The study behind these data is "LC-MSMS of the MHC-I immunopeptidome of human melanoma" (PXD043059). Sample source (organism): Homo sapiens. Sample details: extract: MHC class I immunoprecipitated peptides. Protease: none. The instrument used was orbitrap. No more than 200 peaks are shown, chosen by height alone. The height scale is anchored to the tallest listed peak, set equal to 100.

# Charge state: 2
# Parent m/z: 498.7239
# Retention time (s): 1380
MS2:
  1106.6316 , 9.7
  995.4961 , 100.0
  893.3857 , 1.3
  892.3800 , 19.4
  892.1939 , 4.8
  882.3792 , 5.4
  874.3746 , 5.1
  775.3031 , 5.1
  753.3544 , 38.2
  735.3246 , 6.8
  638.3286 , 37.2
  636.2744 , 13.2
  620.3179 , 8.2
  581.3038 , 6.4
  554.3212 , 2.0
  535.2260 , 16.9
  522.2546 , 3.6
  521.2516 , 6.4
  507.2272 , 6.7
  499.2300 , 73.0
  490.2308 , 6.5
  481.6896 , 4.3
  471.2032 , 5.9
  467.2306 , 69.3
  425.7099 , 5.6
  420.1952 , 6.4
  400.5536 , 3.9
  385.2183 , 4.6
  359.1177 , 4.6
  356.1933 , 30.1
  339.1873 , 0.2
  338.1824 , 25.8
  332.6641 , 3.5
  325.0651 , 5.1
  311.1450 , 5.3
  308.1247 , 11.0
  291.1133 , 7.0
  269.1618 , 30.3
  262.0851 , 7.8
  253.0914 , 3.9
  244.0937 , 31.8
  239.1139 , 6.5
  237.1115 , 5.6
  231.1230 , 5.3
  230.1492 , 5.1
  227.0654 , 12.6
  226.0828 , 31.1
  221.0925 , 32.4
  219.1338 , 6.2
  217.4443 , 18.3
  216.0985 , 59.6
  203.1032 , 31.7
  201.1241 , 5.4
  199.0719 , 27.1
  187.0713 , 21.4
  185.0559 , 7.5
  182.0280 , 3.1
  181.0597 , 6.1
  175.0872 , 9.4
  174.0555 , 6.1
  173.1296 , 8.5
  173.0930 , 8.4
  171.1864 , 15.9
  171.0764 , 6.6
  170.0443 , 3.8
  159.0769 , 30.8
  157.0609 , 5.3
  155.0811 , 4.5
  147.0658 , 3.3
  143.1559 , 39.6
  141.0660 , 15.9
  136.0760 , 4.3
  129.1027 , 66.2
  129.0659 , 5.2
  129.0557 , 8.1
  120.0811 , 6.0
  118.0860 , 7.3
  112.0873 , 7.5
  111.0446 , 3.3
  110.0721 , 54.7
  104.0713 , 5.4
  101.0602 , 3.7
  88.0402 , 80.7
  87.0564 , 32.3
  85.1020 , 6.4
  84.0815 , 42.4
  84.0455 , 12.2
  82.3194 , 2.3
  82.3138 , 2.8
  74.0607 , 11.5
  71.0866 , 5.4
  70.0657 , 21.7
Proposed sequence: NEDGPQHTV 99%
Mass error: +2.4 ppm
Explained intensity: 40%
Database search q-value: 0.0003
Protein's organism: Homo sapiens
Observed mass: 995.433 Da
Residues the ladder does not order: P5-Q6
Ions assigned:
mz,ion
88.0402,immonium D
467.2306,y4-NH3+
216.0985,a2+
110.0721,immonium H
753.3544,y7+
638.3286,y6+
87.0564,a1+
244.0937,b2+
226.0828,b2-H2O+
356.1933,y3+
338.1824,y3-H2O+
70.0657,immonium P
227.0654,b2-NH3+
84.0455,immonium E-H2O
74.0607,immonium T
620.3179,y6-H2O+
118.0860,y1+
581.3038,y5+
219.1338,y2+
201.1241,y2-H2O+
882.3792,y8+
359.1177,b3+
339.1873,y3-H2O+ isotope